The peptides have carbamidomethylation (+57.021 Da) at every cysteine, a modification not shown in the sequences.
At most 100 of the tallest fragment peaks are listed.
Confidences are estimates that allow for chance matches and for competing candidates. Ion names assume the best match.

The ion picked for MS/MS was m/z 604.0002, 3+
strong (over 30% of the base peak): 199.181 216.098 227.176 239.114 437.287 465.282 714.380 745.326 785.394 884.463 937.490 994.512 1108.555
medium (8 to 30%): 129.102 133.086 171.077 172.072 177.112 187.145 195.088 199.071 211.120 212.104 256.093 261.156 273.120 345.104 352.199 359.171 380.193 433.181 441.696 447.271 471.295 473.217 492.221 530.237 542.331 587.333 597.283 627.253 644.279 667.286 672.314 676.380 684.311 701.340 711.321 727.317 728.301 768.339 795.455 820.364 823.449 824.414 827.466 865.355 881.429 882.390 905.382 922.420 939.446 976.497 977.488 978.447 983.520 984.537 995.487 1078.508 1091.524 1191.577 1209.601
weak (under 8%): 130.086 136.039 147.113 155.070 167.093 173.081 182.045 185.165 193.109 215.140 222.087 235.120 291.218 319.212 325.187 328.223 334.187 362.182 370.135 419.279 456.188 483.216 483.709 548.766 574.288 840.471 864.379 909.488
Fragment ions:
- 147.11: y1 +K
- 261.16: y2 +N
- 471.30: y4 +PI
- 542.33: y5 +A
- 714.38: y7 +GD
- 827.47: y8 +L
- 672.31: b7
- 785.39: b8 +I
- 884.46: b9 +V
- 983.52: b10 +V
- 129.10: y1-18
- 130.09: y1-17
- 597.28: b6-18
- 823.45: b17-18^2
- 325.19: int. PIN
Match: KAGDWGGIVVLGDAPINK (prob. 99%)
Modified residues: none
Molecular formula: C82H132N22O24
Calculated monoisotopic mass: 1808.9785 Da
Precursor mass error: +0.2 ppm
Intensity explained: 21%
Bond coverage: 9 of 17
Measured neutral mass: 1808.979 Da

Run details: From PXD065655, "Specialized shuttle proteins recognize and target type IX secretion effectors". This sample is of Flavobacterium johnsoniae origin. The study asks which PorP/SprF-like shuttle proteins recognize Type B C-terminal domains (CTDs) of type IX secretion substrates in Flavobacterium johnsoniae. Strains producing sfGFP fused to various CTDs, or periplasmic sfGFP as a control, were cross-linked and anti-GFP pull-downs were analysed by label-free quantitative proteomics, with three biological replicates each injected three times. Experimental condition: strain: CJ1827 (streptomycin-resistant derivative of ATCC 17061); material: cell lysate; medium: Casitone Yeast Extract (CYE); extract: anti-GFP co-immunoprecipitation after DSSO cross-linking. Proteins were digested with trypsin. MS instrument: Q Exactive Plus. The peak lists were processed by MaxQuant, which moves fragments of known charge to their 1+ m/z.